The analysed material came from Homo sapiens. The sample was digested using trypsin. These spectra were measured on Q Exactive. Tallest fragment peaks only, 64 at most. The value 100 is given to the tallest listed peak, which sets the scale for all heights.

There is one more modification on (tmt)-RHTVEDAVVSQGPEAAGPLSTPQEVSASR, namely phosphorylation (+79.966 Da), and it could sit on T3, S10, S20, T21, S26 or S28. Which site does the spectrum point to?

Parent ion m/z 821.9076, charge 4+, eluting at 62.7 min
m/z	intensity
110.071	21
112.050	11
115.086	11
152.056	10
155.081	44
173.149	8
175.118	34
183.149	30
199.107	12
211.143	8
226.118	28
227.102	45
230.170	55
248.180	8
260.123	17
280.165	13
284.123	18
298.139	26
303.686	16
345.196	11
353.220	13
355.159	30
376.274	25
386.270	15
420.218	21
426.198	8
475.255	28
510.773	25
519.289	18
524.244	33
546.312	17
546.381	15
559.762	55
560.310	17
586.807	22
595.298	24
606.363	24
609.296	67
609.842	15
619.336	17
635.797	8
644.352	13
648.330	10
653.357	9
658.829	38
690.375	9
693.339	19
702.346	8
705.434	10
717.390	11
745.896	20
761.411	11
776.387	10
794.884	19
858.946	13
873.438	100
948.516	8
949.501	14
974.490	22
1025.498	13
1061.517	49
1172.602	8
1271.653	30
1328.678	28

The site turns out to be T3: (tmt)-RHT(ph)VEDAVVSQGPEAAGPLSTPQEVSASR. The site that agrees with b7++ at 559.762, b8++ at 609.296 and b9++ at 658.829 is T3 and not S10. When tested against b7++ at 559.762, b8++ at 609.296 and y10 at 1061.517, the placement at T3 holds and the placement at S20 does not. Putting the modification on T3 matches b7++ at 559.762, b8++ at 609.296 and y10 at 1061.517; putting it on T21 does not.

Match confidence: secure, 99%
Interpreted peaks: immonium H at 110.071, int GP at 155.081, y1 at 175.118, int PL-CO at 183.149, int TP at 199.107, int PL at 211.143, int PQ at 226.118, int PE at 227.102, whole tag at 230.170, int GPE at 284.123, int PEA at 298.139, b3-H3PO4++ at 303.686, b4-H3PO4++ at 353.220, int PQE at 355.159, b1 at 386.270, y4 at 420.218, int PEAAG at 426.198, b6-H3PO4++ at 475.255, b7-H3PO4++ at 510.773, y5 at 519.289, b6++ at 524.244, b7++ at 559.762, b8-H3PO4++ at 560.310, b3-H3PO4 at 606.363, b8++ at 609.296, b9-H3PO4++ at 609.842, y6 at 648.330, b10-H3PO4++ at 653.357, b9++ at 658.829, b10-H2O++ at 693.339, b10++ at 702.346, b4-H3PO4 at 705.434, b11-H3PO4++ at 717.390, b12-H3PO4++ at 745.896, y7 at 776.387, b12++ at 794.884, b14-H3PO4++ at 858.946, y8 at 873.438, b6-H3PO4 at 949.501, y9 at 974.490, y10 at 1061.517, y12 at 1271.653, y13 at 1328.678